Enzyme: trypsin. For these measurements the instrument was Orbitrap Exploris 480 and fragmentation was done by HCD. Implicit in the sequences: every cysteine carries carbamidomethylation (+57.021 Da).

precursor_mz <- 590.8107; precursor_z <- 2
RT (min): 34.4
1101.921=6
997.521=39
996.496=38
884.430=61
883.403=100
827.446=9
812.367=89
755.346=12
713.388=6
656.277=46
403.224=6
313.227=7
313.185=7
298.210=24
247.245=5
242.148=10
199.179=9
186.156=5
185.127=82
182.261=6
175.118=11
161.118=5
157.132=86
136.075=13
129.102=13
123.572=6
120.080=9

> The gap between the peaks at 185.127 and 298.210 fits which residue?
Subtraction gives 113.083, which matches the residue mass of leucine or isoleucine (L/I) (113.084).

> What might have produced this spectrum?
AIIAGVSCYAR, probability 99%

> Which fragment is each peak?
136.08: Imm-Y | 157.13: a2 | 175.12: y1 | 185.13: b2 | 242.15: internal IAG | 298.21: b3 | 656.28: y5 | 755.35: y6 | 812.37: y7 | 883.40: y8 | 996.50: y9

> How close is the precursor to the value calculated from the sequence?
Error in ppm: -0.2 (calculated m/z 590.8108).